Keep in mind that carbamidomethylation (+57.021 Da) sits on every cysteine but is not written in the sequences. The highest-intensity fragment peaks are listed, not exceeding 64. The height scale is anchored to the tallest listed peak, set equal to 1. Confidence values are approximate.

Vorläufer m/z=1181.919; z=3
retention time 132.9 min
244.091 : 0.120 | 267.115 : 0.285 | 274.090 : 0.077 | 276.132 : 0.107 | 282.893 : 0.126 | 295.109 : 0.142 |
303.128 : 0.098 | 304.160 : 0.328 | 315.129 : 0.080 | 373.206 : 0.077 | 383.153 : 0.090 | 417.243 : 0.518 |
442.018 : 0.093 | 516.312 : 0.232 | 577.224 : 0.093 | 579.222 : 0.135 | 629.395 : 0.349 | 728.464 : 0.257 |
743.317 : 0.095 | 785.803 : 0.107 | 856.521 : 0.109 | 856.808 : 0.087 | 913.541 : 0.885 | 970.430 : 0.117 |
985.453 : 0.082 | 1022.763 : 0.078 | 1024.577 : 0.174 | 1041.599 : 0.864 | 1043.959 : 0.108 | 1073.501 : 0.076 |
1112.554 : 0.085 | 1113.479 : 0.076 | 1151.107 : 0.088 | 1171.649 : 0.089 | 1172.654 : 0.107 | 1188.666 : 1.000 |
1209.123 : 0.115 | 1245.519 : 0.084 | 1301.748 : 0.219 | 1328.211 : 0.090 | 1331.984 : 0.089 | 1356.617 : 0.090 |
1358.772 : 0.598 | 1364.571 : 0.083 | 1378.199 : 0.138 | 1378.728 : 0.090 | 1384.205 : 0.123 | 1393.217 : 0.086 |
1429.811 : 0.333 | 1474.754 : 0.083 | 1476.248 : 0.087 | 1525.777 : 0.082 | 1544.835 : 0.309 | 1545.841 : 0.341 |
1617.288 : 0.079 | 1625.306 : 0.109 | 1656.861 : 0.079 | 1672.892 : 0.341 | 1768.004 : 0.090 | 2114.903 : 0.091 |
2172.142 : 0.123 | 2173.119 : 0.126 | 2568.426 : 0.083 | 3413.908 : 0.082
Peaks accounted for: 304.160 (y2 +ER), 417.243 (y3 +I), 516.312 (y4 +V), 629.395 (y5 +L), 728.464 (y6 +V), 856.521 (y7 +Q), 913.541 (y8 +G), 1041.599 (y9 +Q), 1188.666 (y10 +F), 1301.748 (y11 +L), 1358.772 (y12 +G), 1429.811 (y13 +A), 1544.835 (y14 +D), 1672.892 (y15 +Q), 1328.211 (y24++), 1625.306 (y29++), 295.109 (b2 +YM), 1024.577 (y9-NH3), 1171.649 (y10-NH3), 1384.205 (y25-NH3++), 579.222 (b5-H2O), 1113.479 (b20-NH3++), 267.115 (a2), 244.091 (QD internal), 276.132 (FQ internal), 303.128 (SNT internal), 315.129 (QDA internal), 1172.654 (y10-NH3 isotope), 1545.841 (y14 isotope)
Match: YMSNTYEQLNKPDSTVQDAGLFQGQVLVIER (confident, 99%)
Calculated mass: 3542.7351 Da; Species: Sparus aurata; Precursor neutral mass: 3542.735 Da; Order not fixed by the main ion series: Y1-M2, S3-E7, Q8-V16, E30-R31

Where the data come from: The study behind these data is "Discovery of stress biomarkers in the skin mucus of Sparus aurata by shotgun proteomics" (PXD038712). Source organism: Sparus aurata. Peptides were produced with trypsin as the protease. The instrument in this experiment was Q Exactive.